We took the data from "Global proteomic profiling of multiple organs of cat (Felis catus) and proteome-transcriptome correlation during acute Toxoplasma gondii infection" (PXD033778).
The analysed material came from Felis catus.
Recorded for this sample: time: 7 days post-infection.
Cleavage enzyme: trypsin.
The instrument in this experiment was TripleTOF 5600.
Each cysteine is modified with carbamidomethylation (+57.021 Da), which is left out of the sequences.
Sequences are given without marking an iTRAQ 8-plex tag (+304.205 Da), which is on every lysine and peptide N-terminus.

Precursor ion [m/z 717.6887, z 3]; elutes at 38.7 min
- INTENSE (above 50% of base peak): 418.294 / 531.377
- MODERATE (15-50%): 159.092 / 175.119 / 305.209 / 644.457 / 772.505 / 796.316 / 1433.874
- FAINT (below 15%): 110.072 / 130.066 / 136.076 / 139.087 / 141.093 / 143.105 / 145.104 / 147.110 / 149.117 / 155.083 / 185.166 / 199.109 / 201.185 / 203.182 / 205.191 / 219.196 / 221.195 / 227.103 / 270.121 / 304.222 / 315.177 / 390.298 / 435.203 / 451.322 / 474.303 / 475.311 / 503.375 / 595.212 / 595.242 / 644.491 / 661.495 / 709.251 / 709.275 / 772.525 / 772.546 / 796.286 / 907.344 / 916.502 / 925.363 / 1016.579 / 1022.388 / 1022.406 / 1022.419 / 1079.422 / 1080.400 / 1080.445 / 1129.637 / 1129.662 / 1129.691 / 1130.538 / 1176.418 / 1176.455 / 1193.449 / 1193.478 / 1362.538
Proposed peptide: LIIQWNGPESNCMER [firm, 99%]
Mods: only the fixed ones
Formula: C85[13C]7H147N26[15N]O28S2
Bond coverage: 13 of 14
Taxon: Felis catus
Neutral mass: 2150.044 Da
Stretches of unproven order: M13-E14
Marked peaks: int GP 155.083 | immonium W 159.092 | y(1) 175.119 | int PE-28 199.109 | int PE 227.103 | a(1) 390.298 | b(1) 418.294 | y(3) 435.203 | b(2) 531.377 | y(4) 595.242 | b(3) 644.457 | y(5) 709.275 | b(4) 772.525 | y(6) 796.316 | y(7)-18 907.344 | y(7) 925.363 | y(8) 1022.406 | y(9) 1079.422 | b(7) 1129.662 | y(10)-17 1176.455 | y(10) 1193.478 | y(11)-17 1362.538